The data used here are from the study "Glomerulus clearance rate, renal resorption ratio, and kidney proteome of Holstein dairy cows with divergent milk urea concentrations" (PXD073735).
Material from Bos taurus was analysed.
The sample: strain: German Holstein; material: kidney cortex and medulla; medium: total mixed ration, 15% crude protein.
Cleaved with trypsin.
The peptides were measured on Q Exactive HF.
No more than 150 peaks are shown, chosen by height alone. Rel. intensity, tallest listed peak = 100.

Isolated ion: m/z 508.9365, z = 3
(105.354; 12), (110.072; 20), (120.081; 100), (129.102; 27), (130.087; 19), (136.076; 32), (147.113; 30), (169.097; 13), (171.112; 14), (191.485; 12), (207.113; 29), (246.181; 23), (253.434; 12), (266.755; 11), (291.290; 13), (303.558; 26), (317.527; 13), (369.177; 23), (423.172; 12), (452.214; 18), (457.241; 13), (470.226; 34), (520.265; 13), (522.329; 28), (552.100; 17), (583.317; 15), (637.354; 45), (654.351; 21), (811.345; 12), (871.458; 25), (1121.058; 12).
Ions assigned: 147.113 = y1+ +K | 246.181 = y2+ +V | 522.329 = y4+ +YI | 637.354 = y5+ +D | 871.458 = y7+ +SF | 470.226 = b5+ | 583.317 = b6+ +L | 654.351 = b7+ +A | 129.102 = y1-H2O+ | 130.087 = y1-NH3+ | 452.214 = b5-H2O+ | 171.112 = a2+ | 169.097 = PA internal | 369.177 = PAEA internal | 120.081 = imm. F | 136.076 = imm. Y
Top candidate: TPAEALASFDYIVK (confidence 0.99)
PTMs: none | Mass error: +0.3 ppm | Protein match: Prostaglandin E synthase 2 (PTGES2, Q66LN0) | Protein positions: 250-263 | Species: Bos taurus